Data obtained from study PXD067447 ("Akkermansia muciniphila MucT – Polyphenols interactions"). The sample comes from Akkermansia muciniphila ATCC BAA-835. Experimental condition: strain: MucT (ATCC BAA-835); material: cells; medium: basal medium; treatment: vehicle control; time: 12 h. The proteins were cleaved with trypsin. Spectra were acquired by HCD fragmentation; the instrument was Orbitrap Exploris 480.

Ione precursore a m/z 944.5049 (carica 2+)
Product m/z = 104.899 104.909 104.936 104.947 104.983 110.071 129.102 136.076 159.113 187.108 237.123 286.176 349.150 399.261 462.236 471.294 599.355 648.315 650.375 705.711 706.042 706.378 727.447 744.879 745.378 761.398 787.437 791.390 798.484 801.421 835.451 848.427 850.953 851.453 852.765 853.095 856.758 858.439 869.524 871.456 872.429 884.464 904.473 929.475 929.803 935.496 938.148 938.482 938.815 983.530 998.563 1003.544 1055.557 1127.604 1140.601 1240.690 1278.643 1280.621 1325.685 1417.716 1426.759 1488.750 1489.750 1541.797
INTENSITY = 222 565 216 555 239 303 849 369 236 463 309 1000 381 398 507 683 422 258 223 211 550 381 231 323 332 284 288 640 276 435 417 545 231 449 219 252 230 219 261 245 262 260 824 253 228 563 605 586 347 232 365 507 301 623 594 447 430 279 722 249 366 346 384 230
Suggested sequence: FAKDWLEEAAKGAPNLK
Certainty: 99%
Mods: none
Elemental formula: C87H134N22O25
Monoisotopic mass: 1886.9890 Da
Precursor mass error: +3.3 ppm
Bond coverage: 12 of 16
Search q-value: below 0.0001
Organism: Akkermansia muciniphila
Observed mass: 1886.995 Da
Residues whose order the peaks leave open: F1-A2, G12-A13, P14-L16
Assigned peaks: y4 471.294, y6 +GA 599.355, y7 +K 727.447, y8 +A 798.484, y9 +A 869.524, y10 +E 998.563, y11 +E 1127.604, y12 +L 1240.690, y13 +W 1426.759, y14 +D 1541.797, y15++ +K 835.451, b4 462.236, b5 +W 648.315, b6 +L 761.398, b13 1417.716, b16++ +PNL 871.456, y1-H2O 129.102, b7-H2O 872.429, p-H2O++ 935.496